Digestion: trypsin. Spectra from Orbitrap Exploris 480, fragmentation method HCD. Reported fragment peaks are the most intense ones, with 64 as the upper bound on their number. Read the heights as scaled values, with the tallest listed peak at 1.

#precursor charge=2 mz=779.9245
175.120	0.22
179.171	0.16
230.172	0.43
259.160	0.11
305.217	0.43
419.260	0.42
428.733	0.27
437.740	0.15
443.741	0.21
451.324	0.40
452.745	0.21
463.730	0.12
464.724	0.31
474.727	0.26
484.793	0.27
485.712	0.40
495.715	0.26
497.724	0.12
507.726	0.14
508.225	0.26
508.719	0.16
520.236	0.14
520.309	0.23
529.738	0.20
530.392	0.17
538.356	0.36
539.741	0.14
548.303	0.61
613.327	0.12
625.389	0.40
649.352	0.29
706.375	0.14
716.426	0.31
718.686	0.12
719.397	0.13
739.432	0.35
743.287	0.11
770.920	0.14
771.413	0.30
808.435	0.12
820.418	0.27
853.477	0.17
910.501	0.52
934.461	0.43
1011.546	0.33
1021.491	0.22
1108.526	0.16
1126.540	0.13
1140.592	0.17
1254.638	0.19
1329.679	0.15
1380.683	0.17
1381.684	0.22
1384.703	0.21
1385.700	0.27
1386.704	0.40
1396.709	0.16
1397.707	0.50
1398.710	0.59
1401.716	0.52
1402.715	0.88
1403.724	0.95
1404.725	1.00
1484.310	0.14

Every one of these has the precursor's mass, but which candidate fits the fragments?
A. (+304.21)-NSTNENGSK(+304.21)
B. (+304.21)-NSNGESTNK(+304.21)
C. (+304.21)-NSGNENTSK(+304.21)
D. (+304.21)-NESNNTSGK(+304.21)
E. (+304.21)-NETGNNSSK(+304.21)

E; (+304.21)-NETGNNSSK(+304.21).

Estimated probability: 99%
Peak annotations: 305.22: cleaved tag, 419.26: b(1), 451.32: y(1), 520.31: a(2), 538.36: y(2), 548.30: b(2), 625.39: y(3), 649.35: b(3), 706.38: b(4), 739.43: y(4), 770.92: parent-H2O++, 771.41: parent-NH3++, 820.42: b(5), 853.48: y(5), 910.50: y(6), 934.46: b(6), 1011.55: y(7), 1021.49: b(7), 1108.53: b(8), 1140.59: y(8)